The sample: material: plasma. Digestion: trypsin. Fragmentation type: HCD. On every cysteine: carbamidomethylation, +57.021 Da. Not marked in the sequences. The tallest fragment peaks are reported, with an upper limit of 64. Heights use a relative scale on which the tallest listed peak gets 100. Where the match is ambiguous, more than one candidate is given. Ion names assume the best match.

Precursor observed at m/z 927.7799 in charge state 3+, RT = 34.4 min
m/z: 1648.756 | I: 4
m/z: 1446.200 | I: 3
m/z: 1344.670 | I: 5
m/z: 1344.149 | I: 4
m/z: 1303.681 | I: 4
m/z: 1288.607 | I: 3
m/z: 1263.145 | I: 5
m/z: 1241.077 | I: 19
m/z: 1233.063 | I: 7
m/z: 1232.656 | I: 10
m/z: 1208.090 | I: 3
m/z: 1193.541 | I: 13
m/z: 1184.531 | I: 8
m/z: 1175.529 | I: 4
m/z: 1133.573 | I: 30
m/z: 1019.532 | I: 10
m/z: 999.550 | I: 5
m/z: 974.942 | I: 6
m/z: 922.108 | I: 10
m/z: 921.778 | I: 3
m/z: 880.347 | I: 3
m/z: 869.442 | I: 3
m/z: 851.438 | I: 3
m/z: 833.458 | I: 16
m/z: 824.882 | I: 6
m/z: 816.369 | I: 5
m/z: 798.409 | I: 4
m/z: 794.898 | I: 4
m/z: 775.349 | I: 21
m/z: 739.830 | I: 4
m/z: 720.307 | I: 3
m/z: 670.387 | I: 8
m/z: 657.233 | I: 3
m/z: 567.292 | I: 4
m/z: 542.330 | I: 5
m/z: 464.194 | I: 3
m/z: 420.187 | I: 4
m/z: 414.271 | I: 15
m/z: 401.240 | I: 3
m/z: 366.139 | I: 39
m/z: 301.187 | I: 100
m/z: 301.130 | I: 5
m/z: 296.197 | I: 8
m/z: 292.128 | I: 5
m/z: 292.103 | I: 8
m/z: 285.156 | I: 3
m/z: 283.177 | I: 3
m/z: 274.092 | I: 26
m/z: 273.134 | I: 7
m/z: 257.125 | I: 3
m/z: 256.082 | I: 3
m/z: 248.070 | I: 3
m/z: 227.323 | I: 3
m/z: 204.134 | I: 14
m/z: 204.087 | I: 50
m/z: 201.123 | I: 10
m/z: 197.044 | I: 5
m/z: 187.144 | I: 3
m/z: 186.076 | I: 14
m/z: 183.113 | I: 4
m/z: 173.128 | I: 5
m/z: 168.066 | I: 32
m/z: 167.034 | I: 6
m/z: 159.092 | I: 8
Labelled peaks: Imm-W (159.092), a2 (173.128), b2-H2O (183.113), b2 (201.123), y2 (204.134), internal-SC (248.070), internal-QQ (257.125), internal-NW-CO (273.134), y3-H2O (283.177), internal-NIG (285.156), internal-YQ (292.128), b3-H2O (296.197), internal-NW (301.130), y3 (301.187), b4 (401.240), y4 (414.271), internal-YQQ (420.187), internal-NWY (464.194), y5 (542.330), y9²⁺ (567.292), y6 (670.387), y14²⁺ (794.898), y7 (833.458), y15²⁺ (851.438), parent-H2O³⁺ (921.778), parent-NH3³⁺ (922.108), y8 (1019.532), y9 (1133.573), b12-H2O (1175.529), b12 (1193.541), y11 (1303.681), b17 (1648.756)
Best candidate: VTISCSGSSSNIGNNAVNWYQQLPGK
Estimated confidence: high
Not ruled out: none
Chemical formula: C118H185N35O41S | Matched intensity: 50% | Backbone bonds with an ion: 13 of 25 | Order not fixed by the main ion series: V1-T2, I3-S4, C5-N11, G13-N15, A16-V17, G25-K26